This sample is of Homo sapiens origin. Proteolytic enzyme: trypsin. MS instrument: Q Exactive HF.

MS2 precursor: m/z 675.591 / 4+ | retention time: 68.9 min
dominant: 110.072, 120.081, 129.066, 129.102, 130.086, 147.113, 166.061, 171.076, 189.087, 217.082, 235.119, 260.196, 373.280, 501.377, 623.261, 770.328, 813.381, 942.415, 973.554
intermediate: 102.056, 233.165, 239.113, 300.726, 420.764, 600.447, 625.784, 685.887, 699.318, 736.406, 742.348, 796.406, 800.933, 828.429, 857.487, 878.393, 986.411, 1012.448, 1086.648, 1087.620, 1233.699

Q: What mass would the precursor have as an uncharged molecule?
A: A neutral mass of 2698.335 Da follows from (m/z − 1.00728) × 4.

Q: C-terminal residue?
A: K, that is, lysine.

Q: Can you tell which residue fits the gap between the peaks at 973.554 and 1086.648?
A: Spacing 113.094 -> leucine or isoleucine (L/I), residue mass 113.084.

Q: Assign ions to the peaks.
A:
mz,ion
147.113,y1
260.196,y2
373.280,y3
501.377,y4
600.447,y5
300.726,y5²⁺
973.554,y8
1086.648,y9
1233.699,y10
685.887,y11²⁺
736.406,y12²⁺
800.933,y13²⁺
857.487,y14²⁺
828.429,y20³⁺
217.082,b2
986.411,b8
129.102,y1-H2O
130.086,y1-NH3
420.764,y7-H2O²⁺
189.087,a2
235.119,PH internal
239.113,TH internal
623.261,PHLC(cam)D internal
770.328,PHLC(cam)DF internal
102.056,imm(E)
110.072,imm(H)
120.081,imm(F)

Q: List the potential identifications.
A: TDPHLC(cam)DFLETHFLDEEVKLIK [almost certain]

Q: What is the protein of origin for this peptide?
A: Ferritin light chain (FTL, P02792), residues 122 to 143.

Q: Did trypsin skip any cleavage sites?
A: Count: 1. Location: after K19.

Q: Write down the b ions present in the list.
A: b2 and b8.